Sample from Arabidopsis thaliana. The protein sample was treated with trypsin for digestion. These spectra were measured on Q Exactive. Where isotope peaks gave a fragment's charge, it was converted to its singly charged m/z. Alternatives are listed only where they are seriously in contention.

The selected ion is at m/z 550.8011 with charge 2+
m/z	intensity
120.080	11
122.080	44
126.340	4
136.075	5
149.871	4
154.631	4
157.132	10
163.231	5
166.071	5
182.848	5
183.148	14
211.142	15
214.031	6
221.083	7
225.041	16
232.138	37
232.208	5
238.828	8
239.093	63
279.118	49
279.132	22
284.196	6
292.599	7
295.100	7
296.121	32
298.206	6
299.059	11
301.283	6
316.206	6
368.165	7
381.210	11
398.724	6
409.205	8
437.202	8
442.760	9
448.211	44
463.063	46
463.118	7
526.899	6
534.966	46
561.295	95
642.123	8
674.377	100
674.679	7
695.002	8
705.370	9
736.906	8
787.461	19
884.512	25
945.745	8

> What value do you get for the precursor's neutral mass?
With 1.00728 as the proton mass, (m/z − 1.00728) × 2 = 1099.588 Da.

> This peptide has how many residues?
10 residues long.

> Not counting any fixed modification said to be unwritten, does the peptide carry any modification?
No modifications to list.

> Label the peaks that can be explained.
232.14  y2
448.21  y4
561.30  y5
674.38  y6
787.46  y7
884.51  y8
442.76  y8(2+)
296.12  b3-H2O
409.21  b4-H2O
183.15  int. PL-CO
211.14  int. PL

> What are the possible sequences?
ESPLLLTDGR, probability 99%

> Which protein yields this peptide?
(thale cress) hypothetical protein (AT9943_LOCUS2334, A0A7G2DX04), residues 1605 to 1614 (not unique: other genes encoding it, 4).